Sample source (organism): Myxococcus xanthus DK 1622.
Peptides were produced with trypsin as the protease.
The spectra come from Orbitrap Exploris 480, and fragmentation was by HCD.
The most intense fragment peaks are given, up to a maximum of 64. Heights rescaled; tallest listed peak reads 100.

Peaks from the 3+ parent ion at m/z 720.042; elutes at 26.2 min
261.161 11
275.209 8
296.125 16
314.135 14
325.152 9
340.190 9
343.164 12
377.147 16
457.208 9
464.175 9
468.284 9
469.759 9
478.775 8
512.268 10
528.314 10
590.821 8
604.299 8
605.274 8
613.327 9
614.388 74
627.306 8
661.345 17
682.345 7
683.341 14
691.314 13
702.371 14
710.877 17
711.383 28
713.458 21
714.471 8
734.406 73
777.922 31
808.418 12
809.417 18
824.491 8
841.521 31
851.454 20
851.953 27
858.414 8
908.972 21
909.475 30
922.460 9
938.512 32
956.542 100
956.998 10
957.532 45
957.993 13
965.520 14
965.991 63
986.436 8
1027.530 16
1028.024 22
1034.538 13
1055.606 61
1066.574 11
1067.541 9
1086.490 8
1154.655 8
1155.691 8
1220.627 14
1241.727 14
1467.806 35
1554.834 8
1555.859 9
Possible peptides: {"NLNDFSPESVVN[Deamidated]QVPELKK": "secure"}
Mods: deamidation on N12 | Formula: C95H152N24O33 | Calculated monoisotopic mass: 2157.0954 Da | Intensity explained: 65% | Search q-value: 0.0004 | Protein: Type VI secretion system-associated protein (MXAN_4807, Q1D305) | Species: Myxococcus xanthus | Order not shown by the fragments: N1-L2, P7-E8, S9-V10, P15-L17
Peak labels: y2 at 275.209 | int(SPE-18) at 296.125 | int(SPE) at 314.135 | b3-17 at 325.152 | int(PEL) at 340.190 | int(LND) at 343.164 | int(NDF) at 377.147 | b4 at 457.208 | int(NDFS) at 464.175 | int(PELK) at 468.284 | y8(2+) at 478.775 | int(PESVV) at 512.268 | y9(2+) at 528.314 | y5 at 614.388 | b6 at 691.314 | y6 at 713.458 | y13(2+) at 734.406 | y14(2+) at 777.922 | y7-17 at 824.491 | y7 at 841.521 | y15(2+) at 851.454 | y15(2+) iso1 at 851.953 | y16(2+) at 908.972 | y16(2+) iso1 at 909.475 | y8 at 956.542 | y17-18(2+) at 956.998 | y17(2+) at 965.991 | b9-18 at 986.436 | y9 at 1055.606 | b10-17 at 1086.490 | y11 at 1241.727 | y13 at 1467.806 | y14 at 1554.834